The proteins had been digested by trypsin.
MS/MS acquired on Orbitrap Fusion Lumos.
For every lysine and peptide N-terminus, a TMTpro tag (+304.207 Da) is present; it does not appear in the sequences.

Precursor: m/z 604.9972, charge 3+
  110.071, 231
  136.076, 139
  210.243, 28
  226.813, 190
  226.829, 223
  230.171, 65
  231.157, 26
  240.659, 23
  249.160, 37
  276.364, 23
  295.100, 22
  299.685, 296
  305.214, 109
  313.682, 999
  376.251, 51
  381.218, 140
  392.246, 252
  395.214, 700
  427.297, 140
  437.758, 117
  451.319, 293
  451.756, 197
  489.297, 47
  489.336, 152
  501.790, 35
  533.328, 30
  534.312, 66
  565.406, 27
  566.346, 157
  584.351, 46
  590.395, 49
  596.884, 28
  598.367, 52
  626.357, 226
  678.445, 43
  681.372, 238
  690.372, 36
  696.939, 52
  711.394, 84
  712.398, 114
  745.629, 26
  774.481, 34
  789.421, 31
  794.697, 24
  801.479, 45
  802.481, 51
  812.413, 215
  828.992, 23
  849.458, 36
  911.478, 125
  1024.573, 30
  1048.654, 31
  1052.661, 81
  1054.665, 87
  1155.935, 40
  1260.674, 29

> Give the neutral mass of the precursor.
1811.970 Da. Working: subtract the proton mass 1.00728 from the m/z, then multiply by 3.

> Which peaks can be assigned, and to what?
immonium H = 110.071, immonium Y = 136.076, intact tag = 305.214, b3++ = 313.682, b1+ = 392.246, b4++ = 395.214, y1+ = 451.319, b5++ = 451.756, b2+ = 489.297, y2+ = 566.346, a3+ = 598.367, b3+ = 626.357, y3+ = 681.372, b4+ = 789.421, y4+ = 812.413, y5+ = 911.478, y6+ = 1024.573

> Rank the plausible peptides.
SPHYIVMN(deam)DK
Posterior probability: 0.99
Close rivals: none found